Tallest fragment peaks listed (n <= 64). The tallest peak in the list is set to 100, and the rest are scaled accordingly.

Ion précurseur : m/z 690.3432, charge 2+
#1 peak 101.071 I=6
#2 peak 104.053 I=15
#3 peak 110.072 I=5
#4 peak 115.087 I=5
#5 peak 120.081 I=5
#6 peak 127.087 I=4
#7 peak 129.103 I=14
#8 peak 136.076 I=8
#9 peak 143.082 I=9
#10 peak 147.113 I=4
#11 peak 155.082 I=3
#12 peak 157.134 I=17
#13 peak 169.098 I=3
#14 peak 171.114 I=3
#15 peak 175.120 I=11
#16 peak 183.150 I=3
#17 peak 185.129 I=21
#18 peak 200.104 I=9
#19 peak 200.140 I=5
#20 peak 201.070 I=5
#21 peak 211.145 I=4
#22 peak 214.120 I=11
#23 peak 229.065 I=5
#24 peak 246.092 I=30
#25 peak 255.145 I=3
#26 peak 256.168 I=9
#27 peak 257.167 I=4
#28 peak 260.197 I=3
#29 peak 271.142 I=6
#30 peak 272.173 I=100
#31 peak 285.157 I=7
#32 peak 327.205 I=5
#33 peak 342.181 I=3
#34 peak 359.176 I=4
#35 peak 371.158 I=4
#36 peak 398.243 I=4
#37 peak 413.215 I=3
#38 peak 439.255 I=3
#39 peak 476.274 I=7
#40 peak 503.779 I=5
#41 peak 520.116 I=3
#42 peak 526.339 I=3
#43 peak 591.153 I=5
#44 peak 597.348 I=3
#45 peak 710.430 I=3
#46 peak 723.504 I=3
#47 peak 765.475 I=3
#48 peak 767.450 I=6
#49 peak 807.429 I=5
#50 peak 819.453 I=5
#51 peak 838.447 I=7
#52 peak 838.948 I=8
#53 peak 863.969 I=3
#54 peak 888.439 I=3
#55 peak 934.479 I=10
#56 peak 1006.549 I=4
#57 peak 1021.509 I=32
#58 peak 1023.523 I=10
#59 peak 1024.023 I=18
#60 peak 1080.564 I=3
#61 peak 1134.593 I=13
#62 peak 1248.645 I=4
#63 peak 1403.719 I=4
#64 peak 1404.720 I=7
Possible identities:
  MNISDETISELK, probability 99%
Modified residues: none
Formula: C57H98N14O23S
Backbone bonds with an ion: 8 of 11
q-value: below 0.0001
Source protein: Valine--tRNA ligase (valS, Q6LZP0)
Protein's organism: Methanococcus maripaludis
Order not shown by the fragments: E6-I8, S9-E10
Fragment matches: 147.11 (y1), 260.20 (y2), 476.27 (y4), 819.45 (y7), 934.48 (y8), 1021.51 (y9), 1134.59 (y10), 1248.65 (y11), 246.09 (b2), 359.18 (b3), 129.10 (y1-18), 229.07 (b2-17), 104.05 (imm(M))
Likely also present: LAAAAAQLPTGDPMRHDTAVGPLIDPR, 4+, precursor 689.37. Ions: 175.12 (y1), 185.13 (b2), 256.17 (b3), 272.17 (y2), 327.21 (b4), 398.24 (b5), 767.45 (y7)

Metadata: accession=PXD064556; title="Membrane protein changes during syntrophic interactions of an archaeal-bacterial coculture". The study's record names Nitratidesulfovibrio vulgaris str. Hildenborough and Methanococcus maripaludis S2. Sample conditions: material: whole cells; medium: CCMA medium, anaerobic, 37 °C; time: stationary phase. Protease for the digest: trypsin. Mass spectrometer: Orbitrap Exploris 480. Fragmentation method: HCD.